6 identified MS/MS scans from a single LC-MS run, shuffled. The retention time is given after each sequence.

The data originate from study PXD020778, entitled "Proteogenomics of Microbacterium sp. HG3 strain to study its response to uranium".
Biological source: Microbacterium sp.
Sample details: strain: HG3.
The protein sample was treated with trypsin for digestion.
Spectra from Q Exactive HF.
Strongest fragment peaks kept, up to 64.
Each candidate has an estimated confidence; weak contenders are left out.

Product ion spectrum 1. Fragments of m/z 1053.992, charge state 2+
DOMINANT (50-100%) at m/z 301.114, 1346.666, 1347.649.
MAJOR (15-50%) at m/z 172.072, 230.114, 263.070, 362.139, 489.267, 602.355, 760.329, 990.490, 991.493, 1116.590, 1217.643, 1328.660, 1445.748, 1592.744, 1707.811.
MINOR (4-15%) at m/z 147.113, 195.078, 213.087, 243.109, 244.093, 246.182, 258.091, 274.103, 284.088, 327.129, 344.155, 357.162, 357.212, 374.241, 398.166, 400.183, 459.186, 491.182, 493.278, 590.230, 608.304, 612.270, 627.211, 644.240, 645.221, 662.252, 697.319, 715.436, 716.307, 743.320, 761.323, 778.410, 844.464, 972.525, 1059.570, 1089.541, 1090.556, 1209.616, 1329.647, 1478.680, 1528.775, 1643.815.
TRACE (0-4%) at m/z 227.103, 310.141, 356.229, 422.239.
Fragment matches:
147.113 → y1
246.182 → y2
374.241 → y3
489.267 → y4
602.355 → y5
715.436 → y6
1059.570 → y9
1116.590 → y10
1217.643 → y11
1445.748 → y13
1707.811 → y15
172.072 → b2
301.114 → b3
400.183 → b4
662.252 → b6
356.229 → y3-H2O
357.212 → y3-NH3
1328.660 → y12-H2O
1329.647 → y12-NH3
1643.815 → y15-CH4SO
284.088 → b3-NH3
644.240 → b6-H2O
645.221 → b6-NH3
697.319 → b7-CH4SO
244.093 → internal-DQ
263.070 → internal-DM(+15.99)
362.139 → internal-VDM(+15.99)
491.182 → internal-EVDM(+15.99)
Peptide call: NGEVDM(+15.99)VETGSQELIDQVK [high]
Elution time: 72.8 minutes

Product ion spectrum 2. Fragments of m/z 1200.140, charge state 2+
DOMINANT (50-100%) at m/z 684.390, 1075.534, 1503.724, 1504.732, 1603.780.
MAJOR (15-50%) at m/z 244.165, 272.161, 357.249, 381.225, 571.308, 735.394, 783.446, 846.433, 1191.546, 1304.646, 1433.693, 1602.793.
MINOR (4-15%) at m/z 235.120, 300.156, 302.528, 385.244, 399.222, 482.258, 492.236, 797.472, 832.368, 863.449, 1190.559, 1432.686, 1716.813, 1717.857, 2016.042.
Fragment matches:
244.165 → y2
381.225 → y3
735.394 → y6
863.449 → y7
1075.534 → y9
1190.559 → y10
1432.686 → y12
1503.724 → y13
1602.793 → y14
272.161 → b3
385.244 → b4
684.390 → b7
797.472 → b8
846.433 → y7-NH3
357.249 → a4
235.120 → internal-HP
300.156 → internal-LDA
399.222 → internal-GILD
492.236 → internal-PWAH
1504.732 → y13 iso1
Peptide call: ITGILDALVAEIDPDQPWAHPK [very high]
Elution time: 118.6 minutes

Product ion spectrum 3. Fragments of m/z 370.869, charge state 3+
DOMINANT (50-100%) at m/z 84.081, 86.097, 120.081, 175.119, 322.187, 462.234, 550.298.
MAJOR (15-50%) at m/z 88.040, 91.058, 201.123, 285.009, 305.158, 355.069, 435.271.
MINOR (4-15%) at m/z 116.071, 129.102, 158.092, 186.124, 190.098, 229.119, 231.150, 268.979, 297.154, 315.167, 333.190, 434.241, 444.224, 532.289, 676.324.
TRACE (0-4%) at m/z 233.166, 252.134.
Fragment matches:
175.119 → y1
322.187 → y2
435.271 → y3
550.298 → y4
186.124 → b2
315.167 → b3
462.234 → b4
676.324 → b6
158.092 → y1-NH3
305.158 → y2-NH3
532.289 → y4-H2O
297.154 → b3-H2O
444.224 → b4-H2O
434.241 → a4
201.123 → internal-DL-CO
229.119 → internal-DL
84.081 → imm. K-NH3
86.097 → imm. L/I
88.040 → imm. D
120.081 → imm. F
Peptide call: KGEFVDLFR [very high]
Elution time: 60.3 minutes

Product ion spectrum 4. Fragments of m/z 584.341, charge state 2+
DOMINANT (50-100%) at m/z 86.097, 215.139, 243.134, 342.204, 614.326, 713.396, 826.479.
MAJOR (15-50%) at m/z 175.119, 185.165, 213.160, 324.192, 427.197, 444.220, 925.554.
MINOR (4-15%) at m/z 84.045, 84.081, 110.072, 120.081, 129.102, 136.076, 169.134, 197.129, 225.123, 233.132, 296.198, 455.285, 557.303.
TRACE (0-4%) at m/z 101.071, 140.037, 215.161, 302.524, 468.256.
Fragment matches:
175.119 → y1
444.220 → y4
557.303 → y5
614.326 → y6
713.396 → y7
826.479 → y8
925.554 → y9
243.134 → b2
342.204 → b3
455.285 → b4
427.197 → y4-NH3
225.123 → b2-H2O
324.192 → b3-H2O
215.139 → a2
185.165 → internal-LV-CO
213.160 → internal-LV
84.045 → imm. E-H2O
86.097 → imm. L/I
Peptide call: ELVIVGIPGDR [very high]
Elution time: 70.3 minutes

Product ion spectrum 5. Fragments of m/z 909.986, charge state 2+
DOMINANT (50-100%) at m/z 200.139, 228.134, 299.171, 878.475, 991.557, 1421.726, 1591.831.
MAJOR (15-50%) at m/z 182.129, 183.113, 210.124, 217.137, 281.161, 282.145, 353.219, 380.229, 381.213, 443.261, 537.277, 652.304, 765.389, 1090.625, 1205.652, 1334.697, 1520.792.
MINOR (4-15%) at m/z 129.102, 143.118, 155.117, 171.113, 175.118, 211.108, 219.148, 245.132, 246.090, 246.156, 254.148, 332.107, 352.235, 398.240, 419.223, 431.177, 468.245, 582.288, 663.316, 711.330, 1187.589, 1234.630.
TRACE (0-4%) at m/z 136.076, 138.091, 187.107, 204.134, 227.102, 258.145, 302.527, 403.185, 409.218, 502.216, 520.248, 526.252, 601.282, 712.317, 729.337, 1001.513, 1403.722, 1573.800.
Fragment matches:
175.118 → y1
246.156 → y2
409.218 → y3
537.277 → y4
652.304 → y5
765.389 → y6
878.475 → y7
991.557 → y8
1090.625 → y9
1205.652 → y10
1334.697 → y11
1421.726 → y12
1520.792 → y13
1591.831 → y14
228.134 → b2
299.171 → b3
398.240 → b4
729.337 → b7
1573.800 → b14
520.248 → y4-NH3
1403.722 → y12-H2O
210.124 → b2-H2O
211.108 → b2-NH3
281.161 → b3-H2O
282.145 → b3-NH3
380.229 → b4-H2O
381.213 → b4-NH3
468.245 → b5-NH3
711.330 → b7-H2O
712.317 → b7-NH3
200.139 → a2
143.118 → internal-VA-CO
171.113 → internal-VA
187.107 → internal-VS
258.145 → internal-AVS
332.107 → internal-SED
431.177 → internal-VSED
136.076 → imm. Y
Peptide call: QVAVSEDVILIDQYAR [very high]
Elution time: 84.5 minutes

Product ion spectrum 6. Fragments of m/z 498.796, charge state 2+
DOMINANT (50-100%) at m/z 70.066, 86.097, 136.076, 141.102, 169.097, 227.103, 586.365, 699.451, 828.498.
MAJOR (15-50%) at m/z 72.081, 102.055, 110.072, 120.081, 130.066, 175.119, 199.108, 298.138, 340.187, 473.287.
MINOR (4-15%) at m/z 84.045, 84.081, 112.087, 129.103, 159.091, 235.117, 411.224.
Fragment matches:
175.119 → y1
473.287 → y4
586.365 → y5
699.451 → y6
828.498 → y7
169.097 → b2
298.138 → b3
411.224 → b4
141.102 → a2
199.108 → internal-PE-CO
227.103 → internal-PE
340.187 → internal-PEI
70.066 → imm. P
72.081 → imm. V
84.045 → imm. E-H2O
86.097 → imm. L/I
102.055 → imm. E
112.087 → imm. R-NH3
Peptide call: APEIIAQVR [very high]
Elution time: 35.9 minutes